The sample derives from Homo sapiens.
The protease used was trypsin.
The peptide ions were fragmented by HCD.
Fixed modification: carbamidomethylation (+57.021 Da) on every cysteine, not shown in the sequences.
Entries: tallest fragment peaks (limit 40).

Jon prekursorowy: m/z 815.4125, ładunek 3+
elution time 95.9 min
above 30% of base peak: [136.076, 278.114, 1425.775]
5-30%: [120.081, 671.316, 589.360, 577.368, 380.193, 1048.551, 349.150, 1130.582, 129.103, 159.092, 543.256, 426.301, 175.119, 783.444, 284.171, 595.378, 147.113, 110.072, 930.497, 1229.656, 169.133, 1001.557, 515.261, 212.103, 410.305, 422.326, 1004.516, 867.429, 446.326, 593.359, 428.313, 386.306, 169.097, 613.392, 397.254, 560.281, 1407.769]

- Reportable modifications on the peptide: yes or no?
  Yes. What should be reported: carbamylation on the N-terminus.

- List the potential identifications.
  1) (carb)-AYAPGGPAYQPVVEAFGTDILHK [secure]

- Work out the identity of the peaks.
  - immonium H, 110.072
- immonium F, 120.081
- y1-H2O, 129.103
- immonium Y, 136.076
- y1, 147.113
- internal-AP, 169.097
- internal-PGG, 212.103
- b2, 278.114
- y2, 284.171
- b3, 349.150
- internal-PGGPA, 380.193
- y3, 397.254
- internal-PGGPAY, 543.256
- y7, 783.444
- y8, 930.497
- y9, 1001.557
- y20++, 1048.551
- y10, 1130.582
- y11, 1229.656
- y13-H2O, 1407.769
- y13, 1425.775

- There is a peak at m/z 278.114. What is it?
  That peak, m/z 278.114, is b2: the first 2 residues (AY), charge 1+.

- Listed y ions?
  y1, y2, y3, y7, y8, y9, y10, y11, y13 and y20.

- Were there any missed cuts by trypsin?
  None were missed.

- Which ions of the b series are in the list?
  b2 and b3.